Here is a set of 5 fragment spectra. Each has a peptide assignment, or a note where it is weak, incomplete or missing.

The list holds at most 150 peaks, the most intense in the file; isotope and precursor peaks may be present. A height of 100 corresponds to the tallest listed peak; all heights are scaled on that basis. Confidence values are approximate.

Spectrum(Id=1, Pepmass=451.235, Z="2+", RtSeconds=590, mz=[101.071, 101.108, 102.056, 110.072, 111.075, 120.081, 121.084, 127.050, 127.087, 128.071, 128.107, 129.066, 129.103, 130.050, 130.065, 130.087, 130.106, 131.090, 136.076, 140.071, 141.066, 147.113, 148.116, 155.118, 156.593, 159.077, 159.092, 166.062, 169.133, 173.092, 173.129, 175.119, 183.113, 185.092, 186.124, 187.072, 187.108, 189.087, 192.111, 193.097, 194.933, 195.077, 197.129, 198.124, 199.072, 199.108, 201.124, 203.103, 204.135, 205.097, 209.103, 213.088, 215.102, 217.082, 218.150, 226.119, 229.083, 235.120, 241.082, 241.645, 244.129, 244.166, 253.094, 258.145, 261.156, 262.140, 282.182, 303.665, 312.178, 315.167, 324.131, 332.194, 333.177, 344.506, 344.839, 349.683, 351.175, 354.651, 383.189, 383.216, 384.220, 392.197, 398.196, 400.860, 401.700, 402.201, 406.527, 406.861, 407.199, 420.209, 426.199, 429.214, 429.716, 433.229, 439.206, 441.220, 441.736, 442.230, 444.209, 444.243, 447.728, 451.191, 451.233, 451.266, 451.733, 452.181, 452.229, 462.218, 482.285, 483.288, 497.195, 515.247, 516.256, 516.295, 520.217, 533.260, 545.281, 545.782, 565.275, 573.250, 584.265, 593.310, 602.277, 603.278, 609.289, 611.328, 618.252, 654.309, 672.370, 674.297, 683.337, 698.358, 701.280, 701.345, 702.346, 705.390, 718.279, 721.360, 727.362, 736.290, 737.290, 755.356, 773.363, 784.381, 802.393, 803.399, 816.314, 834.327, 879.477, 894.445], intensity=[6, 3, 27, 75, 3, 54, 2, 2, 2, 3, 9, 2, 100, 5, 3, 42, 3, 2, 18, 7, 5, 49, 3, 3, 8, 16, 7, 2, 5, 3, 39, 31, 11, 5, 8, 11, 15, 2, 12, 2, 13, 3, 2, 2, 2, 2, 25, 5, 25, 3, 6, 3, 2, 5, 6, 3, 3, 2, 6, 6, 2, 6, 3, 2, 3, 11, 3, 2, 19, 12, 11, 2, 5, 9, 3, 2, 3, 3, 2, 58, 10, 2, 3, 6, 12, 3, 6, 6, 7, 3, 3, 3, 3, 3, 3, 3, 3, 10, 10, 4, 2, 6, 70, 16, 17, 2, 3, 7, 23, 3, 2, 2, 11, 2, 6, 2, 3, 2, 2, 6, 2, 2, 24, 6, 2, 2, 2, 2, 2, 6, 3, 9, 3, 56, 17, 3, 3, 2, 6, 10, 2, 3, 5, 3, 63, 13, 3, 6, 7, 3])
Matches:
  [Acetyl]-GTVSDVPGK: possible, 40%
Neutral mass: 900.455 Da
Peak annotations:
mz,ion
101.108,immonium K
129.103,y1-H2O
130.087,y1-NH3
131.090,y1-NH3 isotope
147.113,y1
148.116,y1 isotope
173.092,a2
186.124,y2-H2O
187.108,y2-NH3
204.135,y2
258.145,y5(2+)
442.230,p-H2O(2+)
451.233,p(2+)
451.733,p(2+) isotope
727.362,a8
755.356,b8

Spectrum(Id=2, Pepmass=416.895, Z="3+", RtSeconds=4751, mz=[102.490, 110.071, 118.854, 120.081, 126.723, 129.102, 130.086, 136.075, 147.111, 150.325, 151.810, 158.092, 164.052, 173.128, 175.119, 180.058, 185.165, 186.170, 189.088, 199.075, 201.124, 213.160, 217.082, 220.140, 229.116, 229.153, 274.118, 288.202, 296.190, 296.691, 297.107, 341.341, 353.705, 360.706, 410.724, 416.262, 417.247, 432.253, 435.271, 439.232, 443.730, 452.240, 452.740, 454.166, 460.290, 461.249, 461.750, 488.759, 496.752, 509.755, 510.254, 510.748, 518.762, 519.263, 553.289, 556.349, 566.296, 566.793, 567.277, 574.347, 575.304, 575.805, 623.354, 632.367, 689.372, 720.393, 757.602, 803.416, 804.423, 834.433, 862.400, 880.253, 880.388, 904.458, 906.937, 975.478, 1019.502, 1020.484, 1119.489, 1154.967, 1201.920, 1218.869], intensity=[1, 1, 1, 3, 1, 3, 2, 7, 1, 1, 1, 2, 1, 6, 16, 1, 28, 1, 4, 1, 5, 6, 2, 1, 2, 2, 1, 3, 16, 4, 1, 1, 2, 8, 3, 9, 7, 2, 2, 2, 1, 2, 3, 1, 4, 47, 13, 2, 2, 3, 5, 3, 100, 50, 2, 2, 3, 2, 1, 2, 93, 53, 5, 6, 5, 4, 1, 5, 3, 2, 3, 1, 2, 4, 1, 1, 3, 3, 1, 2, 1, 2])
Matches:
  VLDTNDRFLR: probable, 90%
Bond coverage: 9 of 9 | Neutral mass: 1247.663 Da
Peak annotations:
mz,ion
120.081,immonium F
158.092,y1-NH3
175.119,y1
185.165,a2
186.170,a2 isotope
189.088,internal DT-CO
201.124,internal LD-CO
213.160,b2
217.082,internal DT
229.116,internal LD
288.202,y2
296.190,y4(2+)
296.691,y4(2+) isotope
353.705,y5(2+)
410.724,y6(2+)
435.271,y3
452.240,y7-H2O(2+)
452.740,y7-NH3(2+)
461.249,y7(2+)
461.750,y7(2+) isotope
509.755,y8-H2O(2+)
510.254,y8-NH3(2+)
518.762,y8(2+)
519.263,y8(2+) isotope
566.296,y9-H2O(2+)
566.793,y9-H2O(2+) isotope
574.347,y4-NH3
575.304,y9(2+)
575.805,y9(2+) isotope
689.372,y5-NH3
803.416,y6-NH3
804.423,y6-NH3 isotope
904.458,y7-NH3

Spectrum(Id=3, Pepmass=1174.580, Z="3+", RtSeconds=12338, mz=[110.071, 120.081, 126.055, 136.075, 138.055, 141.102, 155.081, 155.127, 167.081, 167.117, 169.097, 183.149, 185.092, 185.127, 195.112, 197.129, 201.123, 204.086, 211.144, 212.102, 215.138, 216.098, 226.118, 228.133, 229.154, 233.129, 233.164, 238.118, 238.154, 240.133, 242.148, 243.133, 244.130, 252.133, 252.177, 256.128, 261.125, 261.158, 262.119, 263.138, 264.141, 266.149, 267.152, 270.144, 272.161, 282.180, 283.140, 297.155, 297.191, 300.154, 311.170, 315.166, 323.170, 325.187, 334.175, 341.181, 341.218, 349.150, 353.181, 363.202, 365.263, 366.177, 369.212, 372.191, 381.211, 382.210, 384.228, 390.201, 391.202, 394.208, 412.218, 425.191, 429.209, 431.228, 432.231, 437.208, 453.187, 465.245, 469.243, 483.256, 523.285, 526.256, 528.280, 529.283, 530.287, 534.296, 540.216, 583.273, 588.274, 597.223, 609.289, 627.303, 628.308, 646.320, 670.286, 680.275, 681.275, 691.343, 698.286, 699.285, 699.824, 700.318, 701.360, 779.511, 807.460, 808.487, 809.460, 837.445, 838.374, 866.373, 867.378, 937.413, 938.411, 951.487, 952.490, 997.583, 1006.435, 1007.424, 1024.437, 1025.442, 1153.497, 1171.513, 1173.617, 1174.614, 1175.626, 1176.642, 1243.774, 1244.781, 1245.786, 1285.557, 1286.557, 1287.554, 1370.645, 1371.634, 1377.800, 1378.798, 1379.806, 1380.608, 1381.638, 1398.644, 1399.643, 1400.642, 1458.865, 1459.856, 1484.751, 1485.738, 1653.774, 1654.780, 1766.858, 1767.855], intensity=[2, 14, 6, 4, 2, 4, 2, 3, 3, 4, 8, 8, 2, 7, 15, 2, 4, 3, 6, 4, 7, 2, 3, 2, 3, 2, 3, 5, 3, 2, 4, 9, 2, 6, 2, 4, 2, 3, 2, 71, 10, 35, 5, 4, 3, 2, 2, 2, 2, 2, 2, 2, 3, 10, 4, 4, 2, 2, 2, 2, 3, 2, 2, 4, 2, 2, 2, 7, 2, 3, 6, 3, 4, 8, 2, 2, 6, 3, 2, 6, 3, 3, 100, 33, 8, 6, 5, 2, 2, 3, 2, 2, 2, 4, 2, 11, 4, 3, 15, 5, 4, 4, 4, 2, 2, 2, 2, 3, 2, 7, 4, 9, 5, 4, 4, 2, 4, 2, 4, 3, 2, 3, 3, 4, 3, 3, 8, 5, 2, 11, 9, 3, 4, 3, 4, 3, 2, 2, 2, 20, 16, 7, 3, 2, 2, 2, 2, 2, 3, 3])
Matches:
  [Gln->pyro-Glu]-QGFHSGTPAASFNLPSALGSGGPINPATAAAYPPAPF: probable, 90%
Bond coverage: 16 of 36 | Neutral mass: 3520.718 Da
Peak annotations:
mz,ion
110.071,immonium H
120.081,immonium F
136.075,immonium Y
141.102,internal PA-CO
155.081,internal GP
167.081,internal PS-H2O
167.117,internal PP-CO
169.097,internal PA
183.149,internal LP-CO
185.092,internal PS
185.127,internal AL
195.112,internal PP
211.144,internal LP
212.102,internal NP
226.118,internal ATA-H2O
228.133,internal NL
233.129,internal YP-CO
238.118,internal GTP-H2O
240.133,internal PAA
242.148,internal ALG
244.130,internal ATA
252.133,internal TPA-H2O
256.128,internal GTP
261.125,internal YP
262.119,internal FN
263.138,y2
264.141,y2 isotope
266.149,internal PPA
267.152,internal PPA isotope
270.144,internal TPA
272.161,internal SAL
283.140,internal NPA
315.166,internal LGSG
325.187,internal NLP
334.175,y3
341.181,internal TPAA
349.150,internal SFN
363.202,internal PPAP
369.212,internal LPSA
382.210,internal GPIN
412.218,internal NLPS
425.191,a4
429.209,internal AYPP
431.228,y4
432.231,y4 isotope
453.187,b4
483.256,internal PATAAA
528.280,y5
529.283,y5 isotope
530.287,y5 2nd isotope
540.216,b5
588.274,internal PAASFN
680.275,b7-H2O
681.275,b7-H2O isotope
691.343,y6
698.286,b7
699.285,b7 isotope
699.824,b14(2+)
866.373,b9
867.378,b9 isotope
937.413,b10
938.411,b10 isotope
1006.435,b11-H2O
1007.424,b11-NH3
1024.437,b11
1025.442,b11 isotope
1153.497,b12-H2O
1171.513,b12
1285.557,b13
1286.557,b13 isotope
1287.554,b13 2nd isotope
1370.645,a14
1398.644,b14
1399.643,b14 isotope
1400.642,b14 2nd isotope
1653.774,b17
1654.780,b17 isotope
1766.858,b18
1767.855,b18 isotope

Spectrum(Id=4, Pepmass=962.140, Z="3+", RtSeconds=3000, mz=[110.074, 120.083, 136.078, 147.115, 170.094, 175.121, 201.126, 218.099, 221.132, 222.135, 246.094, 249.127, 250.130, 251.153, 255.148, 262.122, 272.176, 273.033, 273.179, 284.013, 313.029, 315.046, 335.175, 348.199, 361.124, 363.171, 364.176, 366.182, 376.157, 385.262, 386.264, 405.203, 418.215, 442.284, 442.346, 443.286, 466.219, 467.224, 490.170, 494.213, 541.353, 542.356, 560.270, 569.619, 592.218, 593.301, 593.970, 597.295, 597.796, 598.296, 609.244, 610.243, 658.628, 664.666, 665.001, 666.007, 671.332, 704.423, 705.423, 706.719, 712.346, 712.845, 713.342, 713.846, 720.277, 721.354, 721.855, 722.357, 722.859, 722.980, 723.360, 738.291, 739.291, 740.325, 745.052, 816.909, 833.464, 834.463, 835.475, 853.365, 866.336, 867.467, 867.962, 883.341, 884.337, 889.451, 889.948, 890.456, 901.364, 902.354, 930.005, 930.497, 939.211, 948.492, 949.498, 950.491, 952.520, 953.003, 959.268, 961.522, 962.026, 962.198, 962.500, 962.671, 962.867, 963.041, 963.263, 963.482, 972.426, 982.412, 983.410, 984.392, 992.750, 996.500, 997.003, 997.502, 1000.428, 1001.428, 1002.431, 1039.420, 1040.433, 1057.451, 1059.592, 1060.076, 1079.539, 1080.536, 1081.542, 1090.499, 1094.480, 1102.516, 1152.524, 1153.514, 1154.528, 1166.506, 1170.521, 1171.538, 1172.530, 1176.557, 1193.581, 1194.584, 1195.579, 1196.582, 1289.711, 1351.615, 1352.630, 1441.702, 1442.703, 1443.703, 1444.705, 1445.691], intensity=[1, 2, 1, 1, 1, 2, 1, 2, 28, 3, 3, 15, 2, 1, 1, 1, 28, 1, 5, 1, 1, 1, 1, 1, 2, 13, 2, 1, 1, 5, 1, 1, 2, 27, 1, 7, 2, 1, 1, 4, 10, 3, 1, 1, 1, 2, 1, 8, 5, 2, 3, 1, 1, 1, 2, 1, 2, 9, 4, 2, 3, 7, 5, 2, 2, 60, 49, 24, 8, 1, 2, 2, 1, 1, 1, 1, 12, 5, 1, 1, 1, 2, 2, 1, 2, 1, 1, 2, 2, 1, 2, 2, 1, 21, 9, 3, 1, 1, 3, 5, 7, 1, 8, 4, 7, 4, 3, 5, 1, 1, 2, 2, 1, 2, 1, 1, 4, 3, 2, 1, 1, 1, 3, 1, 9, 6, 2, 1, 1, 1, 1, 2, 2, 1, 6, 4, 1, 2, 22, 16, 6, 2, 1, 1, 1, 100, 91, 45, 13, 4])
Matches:
  YKNGDLSFKYVKTFNMDEYVGLPR: probable, 90%
Bond coverage: 11 of 23 | Neutral mass: 2883.398 Da
Peak annotations:
mz,ion
120.083,immonium F
136.078,immonium Y
175.121,y1
201.126,internal LS
218.099,internal NM-CO
221.132,internal TF-CO
222.135,internal TF-CO isotope
246.094,internal NM
249.127,internal TF
250.130,internal TF isotope
255.148,y2-NH3
262.122,internal FN
272.176,y2
273.179,y2 isotope
348.199,internal LSF
361.124,internal NMD
363.171,internal TFN
364.176,internal TFN isotope
385.262,y3
386.264,y3 isotope
442.284,y4
443.286,y4 isotope
490.170,internal NMDE
494.213,internal TFNM
541.353,y5
542.356,y5 isotope
597.295,y10(2+)
597.796,y10(2+) isotope
598.296,y10(2+) 2nd isotope
704.423,y6
705.423,y6 isotope
712.346,y12-H2O(2+)
712.845,y12-NH3(2+)
713.342,y12-NH3(2+) isotope
713.846,y12-NH3(2+) 2nd isotope
721.354,y12(2+)
721.855,y12(2+) isotope
722.357,y12(2+) 2nd isotope
722.859,y12(2+) 3rd isotope
833.464,y7
834.463,y7 isotope
948.492,y8
949.498,y8 isotope
1079.539,y9
1080.536,y9 isotope
1081.542,y9 2nd isotope
1176.557,y10-NH3
1193.581,y10
1194.584,y10 isotope
1195.579,y10 2nd isotope
1196.582,y10 3rd isotope
1441.702,y12
1442.703,y12 isotope
1443.703,y12 2nd isotope
1444.705,y12 3rd isotope

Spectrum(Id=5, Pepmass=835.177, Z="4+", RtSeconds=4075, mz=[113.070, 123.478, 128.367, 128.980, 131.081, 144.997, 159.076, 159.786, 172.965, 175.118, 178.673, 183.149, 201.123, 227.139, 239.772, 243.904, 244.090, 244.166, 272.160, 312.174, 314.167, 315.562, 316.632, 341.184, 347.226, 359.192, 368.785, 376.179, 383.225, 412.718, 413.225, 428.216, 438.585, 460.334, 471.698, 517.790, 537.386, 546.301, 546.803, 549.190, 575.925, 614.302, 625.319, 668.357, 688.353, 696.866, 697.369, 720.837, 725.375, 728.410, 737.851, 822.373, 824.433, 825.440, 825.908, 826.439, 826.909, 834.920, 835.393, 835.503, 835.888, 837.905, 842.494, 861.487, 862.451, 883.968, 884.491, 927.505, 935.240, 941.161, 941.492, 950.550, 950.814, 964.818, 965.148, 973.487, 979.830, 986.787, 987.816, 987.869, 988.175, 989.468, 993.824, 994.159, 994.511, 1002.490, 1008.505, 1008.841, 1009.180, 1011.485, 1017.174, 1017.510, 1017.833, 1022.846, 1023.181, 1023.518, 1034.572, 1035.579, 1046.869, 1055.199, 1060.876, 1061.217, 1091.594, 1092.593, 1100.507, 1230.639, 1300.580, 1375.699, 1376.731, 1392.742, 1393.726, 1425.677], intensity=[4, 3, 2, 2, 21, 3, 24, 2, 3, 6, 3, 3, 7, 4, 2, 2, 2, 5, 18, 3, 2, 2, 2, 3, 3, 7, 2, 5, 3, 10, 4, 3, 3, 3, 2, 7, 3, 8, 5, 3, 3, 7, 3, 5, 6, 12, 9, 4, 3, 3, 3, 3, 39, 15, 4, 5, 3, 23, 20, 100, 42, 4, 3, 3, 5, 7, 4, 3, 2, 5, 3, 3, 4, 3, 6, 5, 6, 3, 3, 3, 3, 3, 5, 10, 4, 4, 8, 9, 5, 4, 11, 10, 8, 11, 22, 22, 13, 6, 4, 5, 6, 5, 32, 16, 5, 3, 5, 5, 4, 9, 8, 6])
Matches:
  SALSSASTSSHNLQSIFNIGSR[Deamidated]GPLPLSSQHR: probable, 90%
Bond coverage: 14 of 31 | Neutral mass: 3336.679 Da
Peak annotations:
mz,ion
131.081,a2
159.076,b2
175.118,y1
201.123,internal LS
244.166,a3
272.160,b3
312.174,y2
341.184,b4-H2O
359.192,b4
412.718,y7(2+)
428.216,b5-H2O
517.790,y9(2+)
546.301,y10(2+)
546.803,y10(2+) isotope
614.302,y5
668.357,y12(2+)
688.353,y13-NH3(2+)
696.866,y13(2+)
697.369,y13(2+) isotope
720.837,b15-H2O(2+)
824.433,y7
825.440,y7 isotope
826.439,y7 2nd isotope
883.968,y16(2+)
941.161,y26(3+)
941.492,y26(3+) isotope
964.818,y27(3+)
965.148,y27(3+) isotope
973.487,b19(2+)
993.824,y28(3+)
994.159,y28(3+) isotope
1022.846,y29(3+)
1023.181,y29(3+) isotope
1023.518,y29(3+) 2nd isotope
1034.572,y9
1035.579,y9 isotope
1055.199,b31(3+)
1091.594,y10
1092.593,y10 isotope
1375.699,y13-NH3
1392.742,y13

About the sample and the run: The biological material was derived from Homo sapiens. For these spectra the fragmentation method was HCD.